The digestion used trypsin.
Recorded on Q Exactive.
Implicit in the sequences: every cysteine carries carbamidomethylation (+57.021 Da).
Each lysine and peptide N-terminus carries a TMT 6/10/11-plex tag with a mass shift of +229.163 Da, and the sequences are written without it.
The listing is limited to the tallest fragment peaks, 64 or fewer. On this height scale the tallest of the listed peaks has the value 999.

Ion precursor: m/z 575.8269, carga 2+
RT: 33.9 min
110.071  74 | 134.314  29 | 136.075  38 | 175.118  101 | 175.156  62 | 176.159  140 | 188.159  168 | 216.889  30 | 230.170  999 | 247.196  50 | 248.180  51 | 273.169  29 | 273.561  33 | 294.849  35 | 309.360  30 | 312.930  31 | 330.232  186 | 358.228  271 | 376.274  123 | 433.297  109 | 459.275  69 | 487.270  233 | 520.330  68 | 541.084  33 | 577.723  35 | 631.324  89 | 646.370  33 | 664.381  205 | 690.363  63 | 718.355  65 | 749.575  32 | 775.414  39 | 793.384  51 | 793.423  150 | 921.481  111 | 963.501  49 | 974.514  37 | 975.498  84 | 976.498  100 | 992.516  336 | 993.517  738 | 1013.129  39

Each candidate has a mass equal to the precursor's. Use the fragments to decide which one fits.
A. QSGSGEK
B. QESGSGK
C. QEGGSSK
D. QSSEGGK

The peptide is QESGSGK (B). The b and y ions that match come to 3 for A, 9 for B, 5 for C and 5 for D.

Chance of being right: 0.98
Peak identities:
230.170 tag ion
358.228 b(1)
487.270 b(2)
664.381 y(5)
330.232 a(1)
793.423 y(6)
376.274 y(1)
433.297 y(2)
631.324 b(4)
459.275 a(2)
520.330 y(3)
718.355 b(5)
690.363 a(5)
775.414 y(6)-H2O
646.370 y(5)-H2O